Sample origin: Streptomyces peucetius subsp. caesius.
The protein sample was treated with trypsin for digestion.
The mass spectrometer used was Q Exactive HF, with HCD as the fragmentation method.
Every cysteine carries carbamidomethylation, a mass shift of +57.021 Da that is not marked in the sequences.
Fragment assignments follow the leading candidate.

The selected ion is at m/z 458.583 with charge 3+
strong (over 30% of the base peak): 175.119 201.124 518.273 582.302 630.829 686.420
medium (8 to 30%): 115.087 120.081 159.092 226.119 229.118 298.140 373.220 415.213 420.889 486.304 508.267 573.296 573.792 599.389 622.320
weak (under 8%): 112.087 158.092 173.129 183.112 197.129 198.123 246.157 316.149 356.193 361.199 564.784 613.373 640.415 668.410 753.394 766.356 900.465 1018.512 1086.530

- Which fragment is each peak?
  175.119 y1 +R
361.199 y2 +W
508.267 y3 +F
766.356 y5 +EE
518.273 y7^2 +IR
582.302 y8^2 +Q
630.829 y9^2 +P
420.889 y9^3
158.092 y1-NH3
1018.512 y7-NH3
573.296 y8-H2O^2
573.792 y8-NH3^2
622.320 y9-NH3^2
198.123 PQ-CO internal
226.119 PQ internal
753.394 PQIREE internal
112.087 R-NH3 immonium
120.081 F immonium
159.092 W immonium

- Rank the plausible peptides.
  IPQIREEFWR
Confidence in the match: 99%
Another precursor seems to contribute: DLSLLPTR (2+), giving b2 229.118, b3 316.149, y3 373.220, y4 486.304, y5 599.389, y6 686.420